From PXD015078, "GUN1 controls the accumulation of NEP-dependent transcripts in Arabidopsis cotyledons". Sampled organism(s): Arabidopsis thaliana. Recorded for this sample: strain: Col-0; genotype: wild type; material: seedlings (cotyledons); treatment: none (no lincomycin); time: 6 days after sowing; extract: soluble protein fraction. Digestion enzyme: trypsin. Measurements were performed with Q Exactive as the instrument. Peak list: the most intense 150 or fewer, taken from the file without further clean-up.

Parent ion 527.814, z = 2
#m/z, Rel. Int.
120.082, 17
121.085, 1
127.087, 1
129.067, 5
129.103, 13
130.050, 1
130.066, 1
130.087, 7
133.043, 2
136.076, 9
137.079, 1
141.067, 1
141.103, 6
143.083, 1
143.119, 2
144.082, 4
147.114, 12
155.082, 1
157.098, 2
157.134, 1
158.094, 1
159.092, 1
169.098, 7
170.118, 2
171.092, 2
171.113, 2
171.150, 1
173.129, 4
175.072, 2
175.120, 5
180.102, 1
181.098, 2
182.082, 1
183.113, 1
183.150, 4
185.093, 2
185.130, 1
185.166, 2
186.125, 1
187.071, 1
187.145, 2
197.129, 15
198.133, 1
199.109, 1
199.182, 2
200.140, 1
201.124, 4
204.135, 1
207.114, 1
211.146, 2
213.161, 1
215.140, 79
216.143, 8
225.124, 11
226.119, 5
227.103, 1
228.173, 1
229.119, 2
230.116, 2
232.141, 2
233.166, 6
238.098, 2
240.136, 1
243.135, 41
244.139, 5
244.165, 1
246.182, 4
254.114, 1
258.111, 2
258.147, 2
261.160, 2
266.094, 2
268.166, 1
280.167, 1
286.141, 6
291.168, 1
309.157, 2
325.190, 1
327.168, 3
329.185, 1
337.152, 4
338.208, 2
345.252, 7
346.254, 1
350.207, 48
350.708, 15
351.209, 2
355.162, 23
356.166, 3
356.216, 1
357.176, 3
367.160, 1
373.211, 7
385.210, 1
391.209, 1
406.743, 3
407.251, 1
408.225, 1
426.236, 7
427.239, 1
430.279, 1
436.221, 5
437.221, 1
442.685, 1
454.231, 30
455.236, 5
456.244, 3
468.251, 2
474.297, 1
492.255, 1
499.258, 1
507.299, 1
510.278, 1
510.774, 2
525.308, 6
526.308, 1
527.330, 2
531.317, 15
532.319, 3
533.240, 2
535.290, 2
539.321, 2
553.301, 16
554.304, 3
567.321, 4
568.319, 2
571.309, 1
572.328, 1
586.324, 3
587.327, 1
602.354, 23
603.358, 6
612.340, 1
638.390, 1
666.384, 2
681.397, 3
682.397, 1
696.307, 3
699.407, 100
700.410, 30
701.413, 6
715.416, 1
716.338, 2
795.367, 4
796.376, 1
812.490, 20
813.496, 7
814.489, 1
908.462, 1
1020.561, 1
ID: EILPAGEVVK
Confidence: 99%
Other candidates: none in contention
Modified residues: none | Molecular formula: C48H83N11O15 | Monoisotopic mass: 1053.6070 Da | Backbone bonds with an ion: 8 of 9 | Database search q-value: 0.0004 | Precursor neutral mass: 1053.613 Da | Order not shown by the fragments: E1-I2
Fragment assignments: 699.41 is y7, 215.14 is a2, 350.21 is y7^2, 243.14 is b2, 700.41 is y7 13C, 454.23 is internal PAGEV, 355.16 is internal PAGE, 602.35 is y6, 812.49 is y8, 553.30 is internal PAGEVV, 350.71 is y7^2 13C, 531.32 is y5, 129.10 is y1-H2O, 147.11 is y1, 225.12 is b2-H2O, 216.14 is a2 13C, 345.25 is y3, 130.09 is y1-NH3, 169.10 is internal PA, 813.50 is y8 13C, 141.10 is internal PA-CO, 286.14 is internal GEV, 701.41 is y7 13C2, 603.36 is y6 13C, 129.07 is internal AG, 455.24 is internal PAGEV 13C, 244.14 is b2 13C, 226.12 is internal PAG, 246.18 is y2, 201.12 is internal EV-CO, 183.15 is internal LP-CO, 554.30 is internal PAGEVV 13C, 357.18 is internal AGEV, 356.17 is internal PAGE 13C, 532.32 is y5 13C, 456.24 is internal PAGEV 13C2, 681.40 is y7-H2O, 211.15 is internal LP, 338.21 is b3-H2O, 258.11 is internal AGE, 351.21 is y7^2 13C2, 229.12 is internal EV, 356.22 is b3, 385.21 is internal GEVV, 474.30 is y4, 346.25 is y3 13C, 187.07 is internal GE, 682.40 is y7-H2O 13C, 228.17 is y2-H2O